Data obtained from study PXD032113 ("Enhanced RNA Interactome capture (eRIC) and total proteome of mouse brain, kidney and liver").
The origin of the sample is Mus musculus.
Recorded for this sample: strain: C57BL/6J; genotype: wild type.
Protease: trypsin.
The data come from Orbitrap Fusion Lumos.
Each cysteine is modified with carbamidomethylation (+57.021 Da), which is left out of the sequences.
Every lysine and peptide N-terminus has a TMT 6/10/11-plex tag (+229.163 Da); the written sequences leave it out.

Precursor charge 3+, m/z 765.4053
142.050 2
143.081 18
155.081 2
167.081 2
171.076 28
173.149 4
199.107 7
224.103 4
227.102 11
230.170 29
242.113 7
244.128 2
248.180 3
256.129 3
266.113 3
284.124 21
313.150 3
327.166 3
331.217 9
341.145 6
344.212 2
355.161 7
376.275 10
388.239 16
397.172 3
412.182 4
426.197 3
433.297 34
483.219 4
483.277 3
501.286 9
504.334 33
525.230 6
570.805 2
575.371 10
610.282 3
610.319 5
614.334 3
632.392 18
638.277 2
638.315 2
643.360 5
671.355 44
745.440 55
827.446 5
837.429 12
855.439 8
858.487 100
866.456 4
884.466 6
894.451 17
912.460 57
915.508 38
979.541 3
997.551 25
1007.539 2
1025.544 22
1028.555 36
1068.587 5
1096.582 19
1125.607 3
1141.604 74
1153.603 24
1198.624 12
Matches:
#1 TGP(+15.99)P(+15.99)GPSGIAGP(+15.99)P(+15.99)GP(+15.99)P(+15.99)GAAGK [probable, 90%]
Mods: oxidation on P3, oxidation on P4, oxidation on P12, oxidation on P13, oxidation on P15 and oxidation on P16
Precursor mass error: -0.7 ppm
Bonds covered: 19 of 20
Protein: Collagen alpha-2(I) chain (Col1a2, Q01149)
Residues: 801-821
Species: Mus musculus
Neutral mass: 2293.194 Da
Interpreted peaks:
142.050 2 none
143.081 18 int. AA
155.081 2 int. GP
167.081 2 none
171.076 28 int. GP(+15.99)
173.149 4 none
199.107 7 int. P(+15.99)P(+15.99)-CO
224.103 4 int. GPS-H2O
227.102 11 int. P(+15.99)P(+15.99)
230.170 29 tag ion
242.113 7 int. GPS
244.128 2 none
248.180 3 none
256.129 3 none
266.113 3 none
284.124 21 int. GP(+15.99)P(+15.99)
313.150 3 int. P(+15.99)GAA
327.166 3 none
331.217 9 b1
341.145 6 int. GP(+15.99)P(+15.99)G
344.212 2 none
355.161 7 int. P(+15.99)GPS
376.275 10 y1
388.239 16 b2
397.172 3 int. P(+15.99)P(+15.99)GP(+15.99)
412.182 4 int. P(+15.99)GPSG
426.197 3 int. P(+15.99)P(+15.99)GAA
433.297 34 y2
483.219 4 int. P(+15.99)P(+15.99)GAAG
483.277 3 b3-H2O
501.286 9 b3
504.334 33 y3
525.230 6 int. P(+15.99)P(+15.99)GPSG
570.805 2 none
575.371 10 y4
610.282 3 none
610.319 5 none
614.334 3 b4
632.392 18 y5
638.277 2 none
638.315 2 none
643.360 5 a5
671.355 44 b5
745.440 55 y6
827.446 5 a7
837.429 12 b7-H2O
855.439 8 b7
858.487 100 y7
866.456 4 none
884.466 6 a8
894.451 17 b8-H2O
912.460 57 b8
915.508 38 y8
979.541 3 none
997.551 25 a9
1007.539 2 b9-H2O
1025.544 22 b9
1028.555 36 y9
1068.587 5 a10
1096.582 19 b10
1125.607 3 a11
1141.604 74 y10
1153.603 24 b11
1198.624 12 y11